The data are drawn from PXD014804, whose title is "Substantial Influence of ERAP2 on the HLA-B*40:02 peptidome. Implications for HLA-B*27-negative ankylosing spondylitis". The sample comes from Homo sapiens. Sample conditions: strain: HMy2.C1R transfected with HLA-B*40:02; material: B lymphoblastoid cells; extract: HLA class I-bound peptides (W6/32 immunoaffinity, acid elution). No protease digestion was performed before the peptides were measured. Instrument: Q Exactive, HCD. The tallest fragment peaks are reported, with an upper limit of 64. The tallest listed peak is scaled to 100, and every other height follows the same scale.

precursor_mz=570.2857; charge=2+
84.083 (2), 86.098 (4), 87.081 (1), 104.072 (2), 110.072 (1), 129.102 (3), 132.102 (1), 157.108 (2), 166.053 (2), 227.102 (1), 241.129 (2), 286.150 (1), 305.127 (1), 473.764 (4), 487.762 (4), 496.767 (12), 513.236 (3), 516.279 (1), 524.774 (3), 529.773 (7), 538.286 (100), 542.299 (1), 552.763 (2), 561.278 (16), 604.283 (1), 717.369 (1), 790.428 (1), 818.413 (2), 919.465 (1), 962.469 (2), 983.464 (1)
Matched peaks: 86.10 imm(L/I) | 166.05 y1 | 286.15 b2 | 305.13 y2-NH3 | 487.76 b8^2 | 538.29 precursor-CH4SO^2 | 561.28 precursor-H2O^2 | 604.28 b5 | 717.37 b6 | 818.41 b7 | 919.47 y8-CH4SO | 983.46 y8
Sequence: REFGNLTRM[+15.9949] (firm)
Formula: C47H78N16O15S; Share of listed intensity explained: 72%; Bond coverage: 6 of 8; Taxon: Homo sapiens; Neutral mass: 1138.557 Da